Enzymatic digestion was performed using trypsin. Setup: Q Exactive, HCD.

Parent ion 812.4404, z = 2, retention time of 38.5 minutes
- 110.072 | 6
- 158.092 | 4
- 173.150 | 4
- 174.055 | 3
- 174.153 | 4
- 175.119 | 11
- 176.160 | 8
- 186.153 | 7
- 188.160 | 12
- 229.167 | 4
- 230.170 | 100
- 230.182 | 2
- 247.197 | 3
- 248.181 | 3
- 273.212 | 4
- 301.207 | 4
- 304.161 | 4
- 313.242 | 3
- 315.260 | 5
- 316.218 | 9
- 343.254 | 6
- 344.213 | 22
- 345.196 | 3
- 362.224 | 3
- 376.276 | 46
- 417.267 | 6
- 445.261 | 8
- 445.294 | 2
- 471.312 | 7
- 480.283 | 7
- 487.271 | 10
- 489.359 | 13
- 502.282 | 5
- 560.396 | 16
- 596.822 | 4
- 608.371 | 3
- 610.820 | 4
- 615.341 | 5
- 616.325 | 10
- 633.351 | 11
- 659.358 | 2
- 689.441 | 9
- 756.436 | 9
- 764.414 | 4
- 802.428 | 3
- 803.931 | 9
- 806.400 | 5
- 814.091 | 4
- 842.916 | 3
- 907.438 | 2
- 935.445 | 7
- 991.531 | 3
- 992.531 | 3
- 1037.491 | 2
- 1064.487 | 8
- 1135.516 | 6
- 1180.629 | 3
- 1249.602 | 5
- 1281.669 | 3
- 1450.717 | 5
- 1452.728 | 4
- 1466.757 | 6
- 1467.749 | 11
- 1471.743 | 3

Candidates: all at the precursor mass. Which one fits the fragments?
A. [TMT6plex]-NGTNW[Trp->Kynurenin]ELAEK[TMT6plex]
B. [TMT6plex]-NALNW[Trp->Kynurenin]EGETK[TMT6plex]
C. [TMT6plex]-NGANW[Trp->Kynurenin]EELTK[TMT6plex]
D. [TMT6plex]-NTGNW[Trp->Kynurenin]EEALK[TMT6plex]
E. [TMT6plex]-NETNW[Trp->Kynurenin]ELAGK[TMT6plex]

D. Matched fragment ions of the b and y series: 7 for A, 2 for B, 2 for C, 12 for D and 2 for E.

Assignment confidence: 0.90
Fragment assignments:
cleaved tag: 230.170
y1: 376.276
b1: 344.213
y3: 560.396
y2: 489.359
b4: 616.325
a1: 316.218
y4: 689.441
p-NH3^2: 803.931
b7: 1064.487
b2: 445.261
b6: 935.445
a2: 417.267
b8: 1135.516
b3: 502.282
b5: 806.400
y6-NH3+i: 992.531
y6-NH3: 991.531